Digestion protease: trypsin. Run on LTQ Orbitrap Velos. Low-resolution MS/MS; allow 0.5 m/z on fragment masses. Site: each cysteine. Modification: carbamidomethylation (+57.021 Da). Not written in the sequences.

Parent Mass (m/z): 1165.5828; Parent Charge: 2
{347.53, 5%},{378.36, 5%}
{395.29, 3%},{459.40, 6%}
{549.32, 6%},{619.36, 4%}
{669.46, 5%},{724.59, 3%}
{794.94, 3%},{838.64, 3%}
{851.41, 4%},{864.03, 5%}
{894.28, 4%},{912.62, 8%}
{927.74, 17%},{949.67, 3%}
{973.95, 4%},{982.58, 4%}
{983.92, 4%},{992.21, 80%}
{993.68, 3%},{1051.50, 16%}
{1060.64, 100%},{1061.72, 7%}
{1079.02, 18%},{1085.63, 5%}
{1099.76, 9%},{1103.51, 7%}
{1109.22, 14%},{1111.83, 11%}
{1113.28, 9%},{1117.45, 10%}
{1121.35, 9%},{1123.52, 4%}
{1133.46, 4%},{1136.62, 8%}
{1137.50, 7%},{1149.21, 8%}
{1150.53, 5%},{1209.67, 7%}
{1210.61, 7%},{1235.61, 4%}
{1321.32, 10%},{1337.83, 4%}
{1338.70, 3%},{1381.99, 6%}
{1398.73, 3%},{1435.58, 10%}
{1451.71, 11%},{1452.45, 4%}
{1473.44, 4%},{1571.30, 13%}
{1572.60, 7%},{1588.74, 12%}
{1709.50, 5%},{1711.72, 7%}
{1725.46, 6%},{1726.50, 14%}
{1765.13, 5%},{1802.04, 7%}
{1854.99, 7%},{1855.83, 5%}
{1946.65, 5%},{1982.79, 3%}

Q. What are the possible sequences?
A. LPHEKHHNQPYCGIAPYIR - confident, 99%

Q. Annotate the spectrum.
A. 459.40 b4-H2O | 619.36 y5 | 669.46 y11²⁺ | 794.94 y13²⁺ | 851.41 a7 | 927.74 y15²⁺ | 949.67 y8 | 992.21 y16²⁺ | 993.68 b8 | 1051.50 y17-H2O²⁺ | 1060.64 y17²⁺ | 1079.02 b18²⁺ | 1103.51 b9-H2O | 1109.22 y18²⁺ | 1121.35 b9 | 1209.67 y10 | 1337.83 y11 | 1338.70 y11 M+1 | 1451.71 y12 | 1588.74 y13 | 1711.72 b14 | 1982.79 y16

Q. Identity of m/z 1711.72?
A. Assignment for m/z 1711.72: b14, i.e. the first 14 residues (LPHEKHHNQPYCGI), charge 1+.